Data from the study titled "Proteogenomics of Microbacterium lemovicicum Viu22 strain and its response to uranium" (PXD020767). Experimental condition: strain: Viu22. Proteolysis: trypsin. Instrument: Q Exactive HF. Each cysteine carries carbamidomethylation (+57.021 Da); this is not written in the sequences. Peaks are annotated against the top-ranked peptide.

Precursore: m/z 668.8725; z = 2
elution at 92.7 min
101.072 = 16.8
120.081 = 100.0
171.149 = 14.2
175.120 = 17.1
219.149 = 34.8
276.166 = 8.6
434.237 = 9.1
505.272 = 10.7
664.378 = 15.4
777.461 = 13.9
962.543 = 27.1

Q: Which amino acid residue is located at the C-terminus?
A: Arginine (R)

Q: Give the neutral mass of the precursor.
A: 1335.730 Da, from (m/z − 1.00728) × 2.

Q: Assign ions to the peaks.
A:
- 175.120: y1
- 276.166: y2
- 664.378: y5
- 777.461: y6
- 962.543: y8
- 219.149: a2
- 101.072: imm Q
- 120.081: imm F

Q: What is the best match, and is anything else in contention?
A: VFQNALQLFTR
Posterior probability: 99%

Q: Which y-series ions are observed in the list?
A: y1, y2, y5, y6 and y8.